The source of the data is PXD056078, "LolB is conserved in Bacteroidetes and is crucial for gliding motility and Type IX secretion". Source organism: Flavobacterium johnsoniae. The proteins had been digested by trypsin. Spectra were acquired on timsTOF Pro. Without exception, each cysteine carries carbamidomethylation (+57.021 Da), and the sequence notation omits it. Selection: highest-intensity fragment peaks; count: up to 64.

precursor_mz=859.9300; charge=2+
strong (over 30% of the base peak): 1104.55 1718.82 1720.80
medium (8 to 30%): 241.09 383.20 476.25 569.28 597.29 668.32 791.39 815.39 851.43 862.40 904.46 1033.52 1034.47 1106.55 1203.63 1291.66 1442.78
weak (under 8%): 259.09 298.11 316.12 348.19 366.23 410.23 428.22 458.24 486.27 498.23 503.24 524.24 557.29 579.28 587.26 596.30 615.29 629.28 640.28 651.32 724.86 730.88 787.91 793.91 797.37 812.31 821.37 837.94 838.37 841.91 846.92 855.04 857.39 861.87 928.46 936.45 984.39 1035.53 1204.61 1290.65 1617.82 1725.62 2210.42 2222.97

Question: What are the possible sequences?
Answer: EEGISVAELDSIQGSGK
Est. probability: 0.99
Competing matches: none

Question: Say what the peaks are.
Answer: 241.09 [b2-H2O], 259.09 [b2], 298.11 [b3-H2O], 316.12 [b3], 348.19 [y4], 458.24 [y5-H2O], 476.25 [y5], 597.29 [b6-H2O], 615.29 [b6], 668.32 [b7-H2O], 730.88 [y15^2], 791.39 [y8], 797.37 [b8-H2O], 815.39 [b8], 851.43 [precursor-NH3^2], 904.46 [y9], 928.46 [b9], 1033.52 [y10], 1104.55 [y11], 1203.63 [y12], 1290.65 [y13], 1291.66 [y13+i]

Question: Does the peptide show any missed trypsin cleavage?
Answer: No.

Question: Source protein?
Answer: Dihydrolipoamide acetyltransferase component of pyruvate dehydrogenase complex (SAMN05444388_102569, A0A1M5JJQ7), residues 136 to 152.

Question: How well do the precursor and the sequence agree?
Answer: Since the calculated m/z is 859.9258, the error works out to +4.9 ppm.